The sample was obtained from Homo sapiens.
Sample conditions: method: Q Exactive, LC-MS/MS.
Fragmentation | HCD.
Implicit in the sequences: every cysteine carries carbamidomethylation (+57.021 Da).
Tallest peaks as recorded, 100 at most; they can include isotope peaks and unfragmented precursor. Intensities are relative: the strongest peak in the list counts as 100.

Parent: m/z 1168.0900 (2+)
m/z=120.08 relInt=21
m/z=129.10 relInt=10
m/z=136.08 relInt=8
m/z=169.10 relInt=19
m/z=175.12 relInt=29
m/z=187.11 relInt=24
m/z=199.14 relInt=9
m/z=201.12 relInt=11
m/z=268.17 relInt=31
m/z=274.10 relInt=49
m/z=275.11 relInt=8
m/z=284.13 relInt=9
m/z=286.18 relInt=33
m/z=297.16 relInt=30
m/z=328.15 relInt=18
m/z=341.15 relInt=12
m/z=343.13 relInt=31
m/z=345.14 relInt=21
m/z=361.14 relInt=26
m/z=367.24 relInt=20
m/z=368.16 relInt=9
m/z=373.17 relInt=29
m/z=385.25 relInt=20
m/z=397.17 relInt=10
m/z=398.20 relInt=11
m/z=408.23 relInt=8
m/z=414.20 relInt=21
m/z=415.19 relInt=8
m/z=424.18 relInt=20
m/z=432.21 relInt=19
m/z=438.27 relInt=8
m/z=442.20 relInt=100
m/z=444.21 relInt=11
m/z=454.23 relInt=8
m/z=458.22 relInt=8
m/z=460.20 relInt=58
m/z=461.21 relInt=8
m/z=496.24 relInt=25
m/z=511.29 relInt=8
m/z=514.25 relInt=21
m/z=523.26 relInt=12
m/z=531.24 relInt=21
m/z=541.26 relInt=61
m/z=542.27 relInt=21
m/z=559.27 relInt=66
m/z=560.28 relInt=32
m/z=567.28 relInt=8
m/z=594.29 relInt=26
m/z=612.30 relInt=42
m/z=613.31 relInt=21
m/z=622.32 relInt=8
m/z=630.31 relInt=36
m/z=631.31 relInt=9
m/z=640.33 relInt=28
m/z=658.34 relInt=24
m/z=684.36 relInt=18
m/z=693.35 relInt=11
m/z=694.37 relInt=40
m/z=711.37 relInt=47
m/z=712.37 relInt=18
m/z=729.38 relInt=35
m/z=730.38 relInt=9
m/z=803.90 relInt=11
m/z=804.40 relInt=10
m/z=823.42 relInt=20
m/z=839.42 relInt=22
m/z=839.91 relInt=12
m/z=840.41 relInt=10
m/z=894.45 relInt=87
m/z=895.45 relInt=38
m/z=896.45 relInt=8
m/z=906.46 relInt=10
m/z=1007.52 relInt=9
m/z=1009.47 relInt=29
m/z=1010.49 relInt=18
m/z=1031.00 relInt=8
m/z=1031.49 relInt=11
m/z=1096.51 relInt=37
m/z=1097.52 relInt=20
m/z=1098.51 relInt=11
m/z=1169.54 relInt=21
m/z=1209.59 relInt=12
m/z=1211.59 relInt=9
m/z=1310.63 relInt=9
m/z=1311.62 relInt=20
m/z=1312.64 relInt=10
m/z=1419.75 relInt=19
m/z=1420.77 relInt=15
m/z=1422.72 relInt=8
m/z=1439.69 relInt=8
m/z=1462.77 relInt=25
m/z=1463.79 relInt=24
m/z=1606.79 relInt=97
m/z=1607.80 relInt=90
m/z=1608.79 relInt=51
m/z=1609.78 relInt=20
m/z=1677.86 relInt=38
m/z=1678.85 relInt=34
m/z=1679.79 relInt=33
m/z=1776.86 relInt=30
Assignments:
120.08  F immonium
169.10  int. AP
175.12  y1
187.11  int. SV
199.14  int. VV
201.12  int. LS
268.17  int. VAP
274.10  b3
275.11  b3 isotope
286.18  int. SVV
297.16  int. PAQ
343.13  b4-H2O
361.14  b4
367.24  int. VVAP
385.25  int. SVVV
398.20  int. PAQT
432.21  a5
442.20  b5-H2O
460.20  b5
461.21  b5 isotope
511.29  int. PAQTL
541.26  b6-H2O
542.27  b6-H2O isotope
559.27  b6
560.28  b6 isotope
640.33  b7-H2O
658.34  b7
694.37  y5
711.37  b8-H2O
712.37  b8-H2O isotope
729.38  b8
730.38  b8 isotope
803.90  y14++
804.40  y14++ isotope
823.42  y6
839.42  y15++
894.45  y7
895.45  y7 isotope
896.45  y7 2nd isotope
1007.52  b11-H2O
1009.47  y8
1010.49  y8 isotope
1096.51  y9
1097.52  y9 isotope
1098.51  y9 2nd isotope
1209.59  y10
1310.63  y11
1606.79  y14
1607.80  y14 isotope
1677.86  y15
1678.85  y15 isotope
1776.86  y16
Shortlist:
1. TGDSVVVAPAQTLSN[+0.9840]AEFQMLR (prob. 0.99)
Modified residues: deamidation on N15
Chemical formula: C100H163N27O35S
Calculated mass: 2334.1526 Da
Share of listed intensity explained: 67%
Cleavages seen: 14 of 21
From protein: Carbamoyl-phosphate synthase [ammonia], mitochondrial (CPS1, P31327)
Location: 660-681